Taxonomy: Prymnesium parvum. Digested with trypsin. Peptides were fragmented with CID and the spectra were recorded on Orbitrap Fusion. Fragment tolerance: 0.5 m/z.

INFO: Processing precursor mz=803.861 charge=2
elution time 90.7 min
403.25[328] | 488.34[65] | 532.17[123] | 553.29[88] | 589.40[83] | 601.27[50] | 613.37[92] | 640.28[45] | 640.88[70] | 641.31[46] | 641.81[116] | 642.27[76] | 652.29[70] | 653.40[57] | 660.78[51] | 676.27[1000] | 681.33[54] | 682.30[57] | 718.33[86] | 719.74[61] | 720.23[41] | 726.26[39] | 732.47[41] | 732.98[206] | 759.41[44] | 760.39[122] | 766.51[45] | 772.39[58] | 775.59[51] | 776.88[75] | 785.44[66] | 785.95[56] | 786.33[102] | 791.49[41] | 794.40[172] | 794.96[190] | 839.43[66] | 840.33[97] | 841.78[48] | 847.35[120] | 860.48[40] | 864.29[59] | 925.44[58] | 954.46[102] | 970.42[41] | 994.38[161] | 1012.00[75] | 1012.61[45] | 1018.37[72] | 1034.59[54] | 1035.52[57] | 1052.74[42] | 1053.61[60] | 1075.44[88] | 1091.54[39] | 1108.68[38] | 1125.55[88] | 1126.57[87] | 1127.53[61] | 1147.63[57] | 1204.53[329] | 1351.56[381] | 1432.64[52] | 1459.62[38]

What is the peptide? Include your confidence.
{"AALPEMFEEGEPMR": "99%"}

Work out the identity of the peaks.
403.25 (y3) | 532.17 (y4) | 589.40 (y5) | 613.37 (b6) | 676.27 (y11++) | 718.33 (y6) | 732.98 (y12++) | 760.39 (b7) | 794.96 (p-H2O++) | 847.35 (y7) | 994.38 (y8) | 1018.37 (b9) | 1075.44 (b10) | 1125.55 (y9) | 1204.53 (b11) | 1351.56 (y11) | 1432.64 (b13)

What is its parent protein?
Nicotinamide phosphoribosyltransferase (AB1Y20_014084, A0AB34IIR9), residues 708 to 721.

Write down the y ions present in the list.
y3, y4, y5, y6, y7, y8, y9, y11 and y12.